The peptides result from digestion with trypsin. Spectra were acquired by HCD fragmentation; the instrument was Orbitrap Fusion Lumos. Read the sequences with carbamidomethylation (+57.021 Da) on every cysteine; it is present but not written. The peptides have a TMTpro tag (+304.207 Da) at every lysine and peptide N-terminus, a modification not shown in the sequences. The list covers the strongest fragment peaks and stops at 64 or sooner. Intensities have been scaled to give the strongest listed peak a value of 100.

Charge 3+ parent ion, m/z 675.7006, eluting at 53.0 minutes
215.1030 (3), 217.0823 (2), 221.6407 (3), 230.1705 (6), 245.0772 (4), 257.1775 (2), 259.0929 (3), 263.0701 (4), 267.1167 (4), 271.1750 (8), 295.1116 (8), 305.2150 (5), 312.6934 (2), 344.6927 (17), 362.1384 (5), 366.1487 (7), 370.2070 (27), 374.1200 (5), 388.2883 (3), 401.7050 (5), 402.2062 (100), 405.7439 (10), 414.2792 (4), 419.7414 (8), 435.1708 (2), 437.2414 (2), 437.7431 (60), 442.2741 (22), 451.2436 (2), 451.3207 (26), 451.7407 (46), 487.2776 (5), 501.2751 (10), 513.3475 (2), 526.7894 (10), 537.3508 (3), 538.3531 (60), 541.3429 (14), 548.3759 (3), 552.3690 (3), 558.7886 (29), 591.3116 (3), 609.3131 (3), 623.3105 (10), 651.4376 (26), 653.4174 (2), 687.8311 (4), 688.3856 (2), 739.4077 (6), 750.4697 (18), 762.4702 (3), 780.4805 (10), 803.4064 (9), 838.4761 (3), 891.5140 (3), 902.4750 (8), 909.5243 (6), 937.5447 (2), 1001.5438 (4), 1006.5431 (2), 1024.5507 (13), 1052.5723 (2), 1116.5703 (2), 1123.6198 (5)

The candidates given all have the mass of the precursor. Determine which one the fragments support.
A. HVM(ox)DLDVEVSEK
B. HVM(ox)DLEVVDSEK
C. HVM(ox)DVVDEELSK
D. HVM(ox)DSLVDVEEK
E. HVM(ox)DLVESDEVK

C, that is, HVM(ox)DVVDEELSK. Matched b and y fragment ions: 9 for A, 9 for B, 22 for C, 10 for D and 9 for E.

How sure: 99%
Annotation:
215.10  int. DV
217.08  int. DE-CO
221.64  b1^2
245.08  int. DE
259.09  int. EE
263.07  int. M(ox)D
271.18  b2^2
305.22  intact tag
344.69  b3^2
362.14  int. VM(ox)D
374.12  int. DEE
402.21  b4^2
414.28  a1
442.27  b1
451.32  y1
451.74  b5^2
501.28  b6^2
513.35  a2
538.35  y2
541.34  b2
558.79  b7^2
623.31  b8^2
651.44  y3
687.83  b9^2
739.41  b4-CH4SO
762.47  y4-H2O
780.48  y4
803.41  b4
838.48  b5-CH4SO
891.51  y5-H2O
902.48  b5
909.52  y5
937.54  b6-CH4SO
1001.54  b6
1006.54  y6-H2O
1024.55  y6
1052.57  b7-CH4SO
1116.57  b7
1123.62  y7